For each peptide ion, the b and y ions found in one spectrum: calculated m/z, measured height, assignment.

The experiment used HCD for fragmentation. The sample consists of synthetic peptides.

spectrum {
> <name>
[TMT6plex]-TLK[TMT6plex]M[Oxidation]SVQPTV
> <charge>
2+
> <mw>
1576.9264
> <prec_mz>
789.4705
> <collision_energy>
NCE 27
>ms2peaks
219.134:60 (y2)
316.187:340 (y3)
331.218:20 (b1)
444.245:60 (y4)
444.302:20 (b2)
518.317:20 (b5²⁺)
567.852:120 (b6²⁺)
631.881:999 (b7²⁺)
680.407:30 (b8²⁺)
730.931:200 (b9²⁺)
801.560:20 (b3)
1134.696:60 (b6)
1262.754:110 (b7)
}

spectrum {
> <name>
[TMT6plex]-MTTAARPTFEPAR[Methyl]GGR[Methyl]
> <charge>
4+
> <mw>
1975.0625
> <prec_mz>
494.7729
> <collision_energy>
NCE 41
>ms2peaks
189.135:490 (y1)
246.156:120 (y2)
303.178:280 (y3)
321.196:999 (y6²⁺)
361.211:160 (b1)
385.717:40 (y7²⁺)
431.244:110 (b6²⁺)
459.251:140 (y8²⁺)
462.258:200 (b2)
505.611:180 (y14³⁺)
509.775:200 (y9²⁺)
530.295:190 (b8²⁺)
539.294:250 (y15³⁺)
558.301:739 (y10²⁺)
563.306:290 (b3)
577.645:50 (b14³⁺)
603.829:300 (b9²⁺)
634.343:290 (b4)
668.350:410 (b10²⁺)
705.380:150 (b5)
837.453:400 (b13²⁺)
}

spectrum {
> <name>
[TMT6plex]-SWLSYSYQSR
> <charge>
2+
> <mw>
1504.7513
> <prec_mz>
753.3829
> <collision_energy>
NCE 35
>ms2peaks
175.119:769 (y1)
262.151:170 (y2)
317.202:999 (b1)
503.282:749 (b2)
553.273:170 (y4)
616.366:599 (b3)
640.305:220 (y5)
703.398:739 (b4)
866.461:280 (b5)
890.400:689 (y7)
953.493:430 (b6)
1003.484:460 (y8)
1189.564:350 (y9)
1331.647:170 (b9)
}

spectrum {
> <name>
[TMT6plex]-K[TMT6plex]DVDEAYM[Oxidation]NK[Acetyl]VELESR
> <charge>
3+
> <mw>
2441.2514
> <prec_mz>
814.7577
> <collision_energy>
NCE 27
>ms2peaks
175.119:110 (y1)
262.151:450 (y2)
294.218:40 (b1²⁺)
351.731:569 (b2²⁺)
391.194:150 (y3)
401.265:90 (b3²⁺)
458.779:999 (b4²⁺)
504.278:230 (y4)
523.300:300 (b5²⁺)
558.819:490 (b6²⁺)
633.320:270 (y5)
640.350:450 (b7²⁺)
702.455:50 (b2)
713.868:190 (b8²⁺)
732.389:300 (y6)
770.890:80 (b9²⁺)
855.942:200 (b10²⁺)
902.494:130 (y7)
905.477:90 (b11²⁺)
916.550:70 (b4)
969.998:60 (b12²⁺)
1016.537:190 (y8)
1045.593:80 (b5)
1116.630:100 (b6)
1134.577:30 (b15²⁺)
1163.573:50 (y9)
1279.693:70 (b7)
}

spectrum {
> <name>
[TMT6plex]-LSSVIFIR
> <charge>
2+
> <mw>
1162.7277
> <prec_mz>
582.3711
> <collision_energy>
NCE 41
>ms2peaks
175.119:819 (y1)
288.203:90 (y2)
343.254:200 (b1)
430.286:110 (b2)
435.271:80 (y3)
517.318:450 (b3)
548.355:70 (y4)
616.387:999 (b4)
647.424:50 (y5)
729.471:759 (b5)
734.456:90 (y6)
821.488:330 (y7)
876.539:230 (b6)
}

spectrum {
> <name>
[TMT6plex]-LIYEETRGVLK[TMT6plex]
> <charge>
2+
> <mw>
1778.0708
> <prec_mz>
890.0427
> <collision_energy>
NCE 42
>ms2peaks
343.254:999 (b1)
376.276:380 (y1)
401.279:20 (y5²⁺)
451.803:50 (y6²⁺)
456.338:480 (b2)
489.360:230 (y2)
516.324:30 (y7²⁺)
567.821:20 (b7²⁺)
588.428:60 (y3)
619.402:180 (b3)
645.450:220 (y4)
718.919:20 (y10²⁺)
748.444:170 (b4)
801.551:20 (y5)
877.487:130 (b5)
902.598:100 (y6)
978.535:50 (b6)
1031.641:40 (y7)
1134.636:30 (b7)
1160.684:30 (y8)
1323.747:60 (y9)
1403.810:20 (b10)
1436.831:50 (y10)
}

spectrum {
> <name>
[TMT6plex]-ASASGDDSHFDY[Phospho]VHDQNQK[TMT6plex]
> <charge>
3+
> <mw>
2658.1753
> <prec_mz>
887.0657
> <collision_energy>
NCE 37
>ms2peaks
301.207:230 (b1)
376.276:410 (y1)
388.239:170 (b2)
459.276:110 (b3)
499.764:350 (y6²⁺)
504.334:310 (y2)
529.241:340 (b9²⁺)
618.377:320 (y3)
660.289:999 (b11²⁺)
670.814:130 (y8²⁺)
718.357:390 (b6)
746.436:490 (y4)
781.804:999 (b12²⁺)
831.338:250 (b13²⁺)
833.384:829 (b7)
861.463:779 (y5)
913.907:130 (y12²⁺)
920.416:539 (b8)
957.381:180 (b15²⁺)
998.522:549 (y6)
1057.475:260 (b9)
1204.543:140 (b10)
}

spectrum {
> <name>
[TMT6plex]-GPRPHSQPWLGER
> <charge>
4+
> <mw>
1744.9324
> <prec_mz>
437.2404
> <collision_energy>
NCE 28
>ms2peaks
175.119:90 (y1)
237.637:20 (y4²⁺)
287.835:20 (b6³⁺)
304.162:20 (y2)
330.521:190 (b7³⁺)
361.183:539 (y3)
362.872:30 (b8³⁺)
379.203:110 (y6²⁺)
387.732:70 (b5²⁺)
424.898:90 (b9³⁺)
431.248:90 (b6²⁺)
462.593:20 (b10³⁺)
474.267:519 (y4)
495.278:999 (b7²⁺)
543.804:50 (b8²⁺)
636.844:140 (b9²⁺)
660.346:60 (y5)
757.399:50 (y6)
}

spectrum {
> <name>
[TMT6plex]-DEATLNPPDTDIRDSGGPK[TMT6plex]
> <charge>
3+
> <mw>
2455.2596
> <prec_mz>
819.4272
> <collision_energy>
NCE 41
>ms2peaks
345.197:270 (b1)
376.276:80 (y1)
473.269:40 (y7²⁺)
473.328:110 (y2)
474.240:360 (b2)
529.811:999 (y8²⁺)
545.277:310 (b3)
587.371:90 (y4)
637.849:220 (y10²⁺)
646.325:519 (b4)
674.403:210 (y5)
695.362:30 (y11²⁺)
743.889:50 (y12²⁺)
759.409:280 (b5)
789.430:160 (y6)
792.415:260 (y13²⁺)
849.436:40 (y14²⁺)
873.452:380 (b6)
891.939:20 (b14²⁺)
905.978:20 (y15²⁺)
945.531:10 (y7)
956.502:20 (y16²⁺)
970.504:10 (b7)
992.021:10 (y17²⁺)
1058.616:100 (y8)
1182.584:20 (b9)
1389.717:20 (y11)
1486.770:20 (y12)
1583.823:20 (y13)
}

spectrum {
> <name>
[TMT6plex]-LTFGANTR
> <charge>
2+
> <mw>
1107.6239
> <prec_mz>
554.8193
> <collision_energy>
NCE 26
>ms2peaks
175.119:470 (y1)
276.167:60 (y2)
343.254:709 (b1)
444.302:260 (b2)
461.247:30 (y4)
518.268:200 (y5)
591.370:180 (b3)
648.392:240 (b4)
665.337:260 (y6)
719.429:420 (b5)
766.384:999 (y7)
833.472:460 (b6)
934.520:360 (b7)
}

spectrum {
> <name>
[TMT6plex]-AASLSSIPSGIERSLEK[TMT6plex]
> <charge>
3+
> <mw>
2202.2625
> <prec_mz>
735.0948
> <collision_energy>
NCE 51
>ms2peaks
301.207:919 (b1)
372.244:659 (b2)
376.276:380 (y1)
459.276:999 (b3)
505.318:180 (y2)
572.361:440 (b4)
618.402:120 (y3)
659.393:500 (b5)
672.888:30 (y10²⁺)
705.434:160 (y4)
746.425:300 (b6)
859.509:50 (b7)
861.536:30 (y5)
1100.615:30 (b10)
1344.768:30 (y10)
}